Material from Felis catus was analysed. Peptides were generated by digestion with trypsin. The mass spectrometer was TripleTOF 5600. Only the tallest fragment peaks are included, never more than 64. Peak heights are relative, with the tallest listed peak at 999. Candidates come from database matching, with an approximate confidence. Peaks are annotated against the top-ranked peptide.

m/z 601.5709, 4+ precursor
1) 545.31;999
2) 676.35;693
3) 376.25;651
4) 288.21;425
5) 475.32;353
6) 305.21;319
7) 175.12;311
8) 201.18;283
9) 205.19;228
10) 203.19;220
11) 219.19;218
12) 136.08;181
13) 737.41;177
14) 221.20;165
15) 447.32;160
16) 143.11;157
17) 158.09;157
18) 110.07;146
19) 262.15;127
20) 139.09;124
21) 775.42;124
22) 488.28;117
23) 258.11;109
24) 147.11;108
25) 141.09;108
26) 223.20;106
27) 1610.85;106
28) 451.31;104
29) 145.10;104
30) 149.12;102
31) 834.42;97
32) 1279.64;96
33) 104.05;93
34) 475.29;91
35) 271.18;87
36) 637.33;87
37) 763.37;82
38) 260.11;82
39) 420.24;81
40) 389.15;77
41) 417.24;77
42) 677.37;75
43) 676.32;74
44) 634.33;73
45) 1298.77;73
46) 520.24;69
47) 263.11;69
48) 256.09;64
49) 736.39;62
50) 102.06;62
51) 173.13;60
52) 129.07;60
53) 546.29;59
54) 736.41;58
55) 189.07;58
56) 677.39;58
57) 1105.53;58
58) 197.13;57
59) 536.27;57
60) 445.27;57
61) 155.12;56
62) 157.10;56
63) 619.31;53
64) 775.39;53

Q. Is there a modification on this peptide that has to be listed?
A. Yes, the peptide bears an iTRAQ 8-plex tag on the N-terminus, carbamidomethylation on C2 and an iTRAQ 8-plex tag on K10.

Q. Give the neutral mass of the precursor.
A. 2402.254 Da = 4 × (m/z − 1.00728).

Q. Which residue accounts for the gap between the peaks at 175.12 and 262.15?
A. gap=87.03; residue=serine (S); residue mass=87.03

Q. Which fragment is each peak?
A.
102.06: immonium E
158.09: y1-NH3+
175.12: y1+
262.15: y2+
305.21: cleaved tag
376.25: b1+
520.24: y4+
536.27: b2+
637.33: b3+
736.39: b4+
834.42: y11++
1279.64: y8+

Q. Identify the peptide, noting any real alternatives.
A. {"(+304.21)-AC(+57.02)TVFQLPDK(+304.21)DEESR": "confident, 99%"}

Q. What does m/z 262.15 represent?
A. m/z 262.15 is identified as y2+, representing the last 2 residues (SR), charge 1+.